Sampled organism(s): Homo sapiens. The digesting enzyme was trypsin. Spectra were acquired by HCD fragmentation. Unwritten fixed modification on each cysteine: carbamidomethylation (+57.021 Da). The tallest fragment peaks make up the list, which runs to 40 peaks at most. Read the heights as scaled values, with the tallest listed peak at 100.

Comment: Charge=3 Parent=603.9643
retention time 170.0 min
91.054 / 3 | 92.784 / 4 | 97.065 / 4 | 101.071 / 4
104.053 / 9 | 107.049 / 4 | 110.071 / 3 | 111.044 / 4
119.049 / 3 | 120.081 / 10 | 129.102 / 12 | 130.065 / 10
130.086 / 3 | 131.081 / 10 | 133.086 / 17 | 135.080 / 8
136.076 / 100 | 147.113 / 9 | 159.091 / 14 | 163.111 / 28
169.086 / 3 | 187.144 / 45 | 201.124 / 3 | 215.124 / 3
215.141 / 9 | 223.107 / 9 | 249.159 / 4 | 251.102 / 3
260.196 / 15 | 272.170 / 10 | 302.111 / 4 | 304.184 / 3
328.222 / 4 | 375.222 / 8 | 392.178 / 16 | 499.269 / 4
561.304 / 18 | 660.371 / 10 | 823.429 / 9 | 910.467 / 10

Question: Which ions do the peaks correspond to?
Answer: 136.076 immonium Y, 187.144 a2, 561.304 y4, 392.178 internal LYD, 260.196 y2, 159.091 immonium W, 129.102 y1-18, 660.371 y5, 910.467 y7, 215.141 b2, 104.053 immonium M, 823.429 y6, 147.113 y1, 223.107 internal YS-28, 375.222 y3, 302.111 internal WD, 328.222 b3, 251.102 internal YS, 130.086 y1-17

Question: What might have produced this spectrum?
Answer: TILYDMYSYVWDIK
Probability correct: 99%

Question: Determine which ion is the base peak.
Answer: The peak at m/z 136.076 comes from immonium Y, that is, the immonium ion of tyrosine.